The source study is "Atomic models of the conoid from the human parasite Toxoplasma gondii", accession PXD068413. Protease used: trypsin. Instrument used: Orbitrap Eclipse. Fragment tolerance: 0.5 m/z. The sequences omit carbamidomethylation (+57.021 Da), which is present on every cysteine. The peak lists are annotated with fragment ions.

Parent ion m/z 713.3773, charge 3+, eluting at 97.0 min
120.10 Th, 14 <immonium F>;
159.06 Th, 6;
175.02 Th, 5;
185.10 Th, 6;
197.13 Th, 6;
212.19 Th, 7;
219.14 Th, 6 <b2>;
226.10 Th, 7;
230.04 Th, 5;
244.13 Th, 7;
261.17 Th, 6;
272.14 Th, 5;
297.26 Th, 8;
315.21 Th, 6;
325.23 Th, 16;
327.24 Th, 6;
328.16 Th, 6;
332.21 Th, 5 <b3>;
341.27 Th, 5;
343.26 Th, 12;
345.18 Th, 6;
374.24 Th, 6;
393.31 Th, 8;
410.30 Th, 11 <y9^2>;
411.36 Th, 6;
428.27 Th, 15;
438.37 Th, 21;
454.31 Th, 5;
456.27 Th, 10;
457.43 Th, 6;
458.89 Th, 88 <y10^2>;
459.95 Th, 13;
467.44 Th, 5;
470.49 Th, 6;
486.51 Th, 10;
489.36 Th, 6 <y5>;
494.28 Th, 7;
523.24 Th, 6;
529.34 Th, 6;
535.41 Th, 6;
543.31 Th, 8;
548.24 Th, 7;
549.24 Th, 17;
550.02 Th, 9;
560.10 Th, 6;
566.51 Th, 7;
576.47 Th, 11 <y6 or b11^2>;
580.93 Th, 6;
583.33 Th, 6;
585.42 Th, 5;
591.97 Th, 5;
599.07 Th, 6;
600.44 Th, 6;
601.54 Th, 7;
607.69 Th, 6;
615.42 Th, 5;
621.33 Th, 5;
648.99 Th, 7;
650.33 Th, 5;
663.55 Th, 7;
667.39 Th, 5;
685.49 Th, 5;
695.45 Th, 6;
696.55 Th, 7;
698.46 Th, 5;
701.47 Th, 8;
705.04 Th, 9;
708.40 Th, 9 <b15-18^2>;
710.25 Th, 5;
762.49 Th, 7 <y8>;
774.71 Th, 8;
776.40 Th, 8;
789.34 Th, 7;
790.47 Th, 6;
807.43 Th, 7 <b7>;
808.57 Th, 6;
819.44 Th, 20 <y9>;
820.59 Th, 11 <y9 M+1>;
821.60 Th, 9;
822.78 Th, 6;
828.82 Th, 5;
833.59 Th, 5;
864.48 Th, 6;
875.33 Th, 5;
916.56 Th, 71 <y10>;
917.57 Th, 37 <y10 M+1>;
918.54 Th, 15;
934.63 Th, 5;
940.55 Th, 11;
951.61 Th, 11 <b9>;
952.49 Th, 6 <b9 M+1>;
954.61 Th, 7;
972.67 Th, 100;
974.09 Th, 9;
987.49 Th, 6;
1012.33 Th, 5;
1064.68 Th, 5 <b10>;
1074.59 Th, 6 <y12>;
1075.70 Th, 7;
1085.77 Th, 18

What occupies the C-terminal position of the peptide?
Lysine (K)

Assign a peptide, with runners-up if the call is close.
FAIQSFLSGLSAPGGESTGAIK [99%]